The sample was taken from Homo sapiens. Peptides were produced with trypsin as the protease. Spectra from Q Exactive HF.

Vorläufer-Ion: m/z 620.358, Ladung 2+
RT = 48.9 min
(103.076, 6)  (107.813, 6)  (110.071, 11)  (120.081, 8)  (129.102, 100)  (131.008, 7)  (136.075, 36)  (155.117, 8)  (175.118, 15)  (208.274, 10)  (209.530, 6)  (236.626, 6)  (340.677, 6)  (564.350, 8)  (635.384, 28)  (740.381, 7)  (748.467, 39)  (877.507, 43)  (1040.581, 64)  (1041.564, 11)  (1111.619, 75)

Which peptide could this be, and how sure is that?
{"KAYELALYLR": "near certain"}

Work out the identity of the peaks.
imm. Y 136.075 | y1 175.118 | y4 564.350 | y5 635.384 | y6 748.467 | y7 877.507 | y8 1040.581 | y9 1111.619

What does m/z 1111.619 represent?
Assignment for m/z 1111.619: y9, i.e. the last 9 residues (AYELALYLR), charge 1+.

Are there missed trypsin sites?
1, on the C-terminal side of K1.

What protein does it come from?
Isoform IIb of Profilin-2 (PFN2, P35080-2), residues 127 to 136.